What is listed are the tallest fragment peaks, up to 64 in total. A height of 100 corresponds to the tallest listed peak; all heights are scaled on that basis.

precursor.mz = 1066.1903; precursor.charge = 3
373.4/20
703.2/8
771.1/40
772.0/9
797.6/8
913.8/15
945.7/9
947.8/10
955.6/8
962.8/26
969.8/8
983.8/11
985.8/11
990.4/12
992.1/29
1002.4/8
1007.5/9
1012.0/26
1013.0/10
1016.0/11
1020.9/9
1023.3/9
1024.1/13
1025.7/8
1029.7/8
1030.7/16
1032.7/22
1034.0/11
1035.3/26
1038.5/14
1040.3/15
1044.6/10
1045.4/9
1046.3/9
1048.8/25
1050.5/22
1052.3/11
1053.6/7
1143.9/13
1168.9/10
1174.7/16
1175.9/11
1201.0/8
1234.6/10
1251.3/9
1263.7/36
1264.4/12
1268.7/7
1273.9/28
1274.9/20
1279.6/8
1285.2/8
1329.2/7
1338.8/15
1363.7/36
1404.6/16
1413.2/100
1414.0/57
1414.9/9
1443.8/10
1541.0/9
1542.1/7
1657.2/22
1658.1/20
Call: ALETQEPVTSKDELDPAVVM[Oxidation]DDPVEVPEK
How sure: 0.90
Modifications: oxidation on M20; Monoisotopic mass: 3195.5381 Da; From protein: Uncharacterized protein (SELMODRAFT_443333, D8S0I6); Location: 1763-1791; Species: Selaginella moellendorffii; Observed mass: 3195.549 Da; Order taken from the database: A1-T9, S10-D15, A17-V18, M20-D22, P23-V26, P27-K29
Assigned peaks:
373.4: y3
771.1: y14++
797.6: y7
962.8: b18++
969.8: b9
1174.7: y10
1201.0: b22++
1273.9: y11
1274.9: y11 iso1
1443.8: y13
1541.0: y14

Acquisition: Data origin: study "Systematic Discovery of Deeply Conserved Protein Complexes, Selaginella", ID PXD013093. The analysed material came from Selaginella moellendorffii. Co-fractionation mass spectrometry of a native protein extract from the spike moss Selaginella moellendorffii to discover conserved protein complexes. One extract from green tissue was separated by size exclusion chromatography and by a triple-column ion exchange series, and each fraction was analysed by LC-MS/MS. Recorded for this sample: run type: fraction series; material: green tissue; extract: native protein extract, size exclusion chromatography; fraction: SEC fraction 06. The digesting enzyme was trypsin. The experiment used Orbitrap Fusion Lumos as its mass spectrometer. Fragments were measured at unit resolution, so match them within 0.5 m/z.